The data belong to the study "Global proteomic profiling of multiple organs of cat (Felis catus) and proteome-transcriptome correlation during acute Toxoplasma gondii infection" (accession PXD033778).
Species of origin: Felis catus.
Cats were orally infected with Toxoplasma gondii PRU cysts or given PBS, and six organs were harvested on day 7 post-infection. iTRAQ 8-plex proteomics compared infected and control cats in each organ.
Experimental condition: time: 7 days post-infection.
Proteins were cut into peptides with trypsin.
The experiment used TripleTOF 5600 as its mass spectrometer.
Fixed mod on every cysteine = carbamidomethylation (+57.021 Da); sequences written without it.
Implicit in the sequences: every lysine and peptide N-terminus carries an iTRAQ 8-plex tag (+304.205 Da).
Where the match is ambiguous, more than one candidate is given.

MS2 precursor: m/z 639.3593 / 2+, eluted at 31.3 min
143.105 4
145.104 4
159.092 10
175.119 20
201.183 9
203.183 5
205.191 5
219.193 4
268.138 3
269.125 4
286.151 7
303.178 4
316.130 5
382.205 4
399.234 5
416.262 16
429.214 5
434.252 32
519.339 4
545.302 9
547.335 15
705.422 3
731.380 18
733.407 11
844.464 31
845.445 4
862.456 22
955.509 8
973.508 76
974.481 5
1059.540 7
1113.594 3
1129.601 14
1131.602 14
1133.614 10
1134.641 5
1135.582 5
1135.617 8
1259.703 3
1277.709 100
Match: ELWELQR (confidence 99%)
Molecular formula: C51[13C]7H92N15[15N]O16
Calculated monoisotopic mass: 1276.7082 Da
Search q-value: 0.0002
Source protein: IF rod domain-containing protein (SYNM, A0ABI7WH75)
Position in protein: 91-97
Taxon: Felis catus
Measured neutral mass: 1276.704 Da
Residues the ladder does not order: none
Assignments:
- 1277.71: parent
- 434.25: b1
- 844.46: y6
- 862.46: b4
- 175.12: y1
- 731.38: y5
- 416.26: y3
- 547.34: b2
- 733.41: b3
- 159.09: immonium W
- 545.30: y4
- 286.15: y2-17
- 399.23: y3-17
- 429.21: LWE internal
- 519.34: a2
- 303.18: y2
- 705.42: a3